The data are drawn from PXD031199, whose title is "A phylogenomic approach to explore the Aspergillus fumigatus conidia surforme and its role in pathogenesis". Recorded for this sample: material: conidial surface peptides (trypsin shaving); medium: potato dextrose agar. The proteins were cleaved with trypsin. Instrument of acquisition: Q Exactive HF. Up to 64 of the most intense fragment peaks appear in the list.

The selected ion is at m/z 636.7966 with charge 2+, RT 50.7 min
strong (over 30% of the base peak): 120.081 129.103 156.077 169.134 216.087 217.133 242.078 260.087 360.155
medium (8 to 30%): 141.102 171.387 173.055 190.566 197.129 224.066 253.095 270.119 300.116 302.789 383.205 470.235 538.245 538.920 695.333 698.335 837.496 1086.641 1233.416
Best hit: DGSAPFDISLNH (confident)
Mods: none; Mass error: +0.3 ppm; Backbone bonds with an ion: 6 of 11
Peaks accounted for:
imm(F): 120.081
y1: 156.077
b2: 173.055
b3-H2O: 242.078
y2-NH3: 253.095
b3: 260.087
y2: 270.119
int. PFD: 360.155
y3: 383.205
y4: 470.235